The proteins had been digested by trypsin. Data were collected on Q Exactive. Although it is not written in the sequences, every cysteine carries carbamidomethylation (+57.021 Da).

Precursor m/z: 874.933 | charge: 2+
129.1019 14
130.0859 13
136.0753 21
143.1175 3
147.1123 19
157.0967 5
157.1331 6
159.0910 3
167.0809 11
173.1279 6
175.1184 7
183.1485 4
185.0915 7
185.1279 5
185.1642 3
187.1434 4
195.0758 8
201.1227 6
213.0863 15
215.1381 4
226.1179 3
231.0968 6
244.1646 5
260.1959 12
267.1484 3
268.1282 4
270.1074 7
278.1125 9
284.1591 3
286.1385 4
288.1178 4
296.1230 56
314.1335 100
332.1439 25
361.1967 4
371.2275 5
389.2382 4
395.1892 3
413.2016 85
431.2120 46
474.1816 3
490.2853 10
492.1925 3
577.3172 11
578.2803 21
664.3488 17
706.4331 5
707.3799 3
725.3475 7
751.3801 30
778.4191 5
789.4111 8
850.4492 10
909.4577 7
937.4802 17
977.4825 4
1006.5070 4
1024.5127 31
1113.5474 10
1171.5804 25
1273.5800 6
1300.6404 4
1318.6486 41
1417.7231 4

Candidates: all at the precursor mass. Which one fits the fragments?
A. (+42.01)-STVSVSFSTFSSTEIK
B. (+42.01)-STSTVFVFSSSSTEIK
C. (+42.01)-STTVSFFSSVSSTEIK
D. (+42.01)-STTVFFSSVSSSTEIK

Option D, (+42.01)-STTVFFSSVSSSTEIK.

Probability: 0.99
Assignments: 129.10 y1-18 | 130.09 y1-17 | 147.11 y1 | 173.13 int TV-28 | 201.12 int TV | 213.09 b2-18 | 231.10 b2 | 260.20 y2 | 314.13 b3-18 | 332.14 b3 | 371.23 y3-18 | 389.24 y3 | 413.20 b4-18 | 431.21 b4 | 490.29 y4 | 577.32 y5 | 578.28 b5 | 664.35 y6 | 725.35 b6 | 751.38 y7 | 850.45 y8 | 937.48 y9 | 1006.51 y10-18 | 1024.51 y10 | 1171.58 y11 | 1300.64 y12-18 | 1318.65 y12 | 1417.72 y13